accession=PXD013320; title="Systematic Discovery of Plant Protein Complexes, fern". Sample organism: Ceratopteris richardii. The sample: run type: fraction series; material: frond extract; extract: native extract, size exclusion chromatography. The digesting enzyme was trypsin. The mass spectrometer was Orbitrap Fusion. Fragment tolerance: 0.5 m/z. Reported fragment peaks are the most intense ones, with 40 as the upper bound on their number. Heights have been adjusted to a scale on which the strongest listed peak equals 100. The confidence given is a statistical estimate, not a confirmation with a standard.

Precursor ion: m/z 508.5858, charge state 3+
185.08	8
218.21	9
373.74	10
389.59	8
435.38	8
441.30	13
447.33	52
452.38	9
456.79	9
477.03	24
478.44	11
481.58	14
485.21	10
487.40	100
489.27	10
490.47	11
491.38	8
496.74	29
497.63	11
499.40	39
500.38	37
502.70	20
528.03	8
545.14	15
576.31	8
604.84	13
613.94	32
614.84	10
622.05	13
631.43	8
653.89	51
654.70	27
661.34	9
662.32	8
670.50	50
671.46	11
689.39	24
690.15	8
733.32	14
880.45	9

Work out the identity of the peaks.
y2 +AK = 218.21; y5 +FHE = 631.43; y6++ +M(ox) = 389.59; y9++ +SSH = 545.14; y10++ +H = 613.94; y11++ +L = 670.50; y12+++ +L = 485.21; b2 +AL = 185.08; b4 +LH = 435.38; b7++ +SSH = 373.74; b11++ = 653.89; b12++ +A = 689.39; b8++ or y11+++ = 447.33; prec-H2O+++ = 502.70

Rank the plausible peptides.
ALLHSSHM(ox)FHEAK
Posterior probability: 0.99

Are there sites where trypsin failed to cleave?
Missed cleavages: none.

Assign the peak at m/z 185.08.
What appears at m/z 185.08 is b2, namely the first 2 residues (AL), charge 1+.

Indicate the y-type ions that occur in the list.
y2, y5, y6, y9, y10, y11 and y12.

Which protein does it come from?
Dihydrolipoyl dehydrogenase (KP509_33G058700, A0A8T2QQI5), residues 102 to 114; it is shared, with other genes numbering 1.